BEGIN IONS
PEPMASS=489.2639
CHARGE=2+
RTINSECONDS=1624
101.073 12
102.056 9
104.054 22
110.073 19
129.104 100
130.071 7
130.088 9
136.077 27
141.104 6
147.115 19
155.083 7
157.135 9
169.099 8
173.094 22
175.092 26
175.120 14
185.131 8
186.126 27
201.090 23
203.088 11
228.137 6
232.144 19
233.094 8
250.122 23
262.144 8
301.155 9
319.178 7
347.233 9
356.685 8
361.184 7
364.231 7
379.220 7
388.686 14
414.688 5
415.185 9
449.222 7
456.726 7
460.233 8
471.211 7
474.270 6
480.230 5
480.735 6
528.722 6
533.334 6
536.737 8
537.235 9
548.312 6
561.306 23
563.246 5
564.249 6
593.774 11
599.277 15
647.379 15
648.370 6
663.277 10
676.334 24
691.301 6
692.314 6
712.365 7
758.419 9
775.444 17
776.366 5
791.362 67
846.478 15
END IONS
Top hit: MAQNSVTVK [very high]
Chemical formula: C40H72N12O14S
Calculated mass: 976.5012 Da
Precursor error: +12.3 ppm
Share of listed intensity explained: 32%
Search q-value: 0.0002
Organism: Leuconostoc gelidum
Order not fixed by the main ion series: S5-V6, T7-V8
Peaks accounted for:
101.073: imm Q
104.054: imm M
129.104: y1-H2O
130.088: y1-NH3
147.115: y1
175.092: a2
203.088: b2
347.233: y3
379.220: y7-H2O++
533.334: y5
647.379: y6
758.419: y7-NH3
775.444: y7
846.478: y8

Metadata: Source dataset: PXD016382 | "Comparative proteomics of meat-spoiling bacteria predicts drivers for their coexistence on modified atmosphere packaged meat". Sample conditions: material: bacterial cells; medium: meat simulation medium; time: exponential growth phase. The protein sample was treated with trypsin for digestion. The instrument was Q Exactive HF-X, and the fragmentation method was HCD.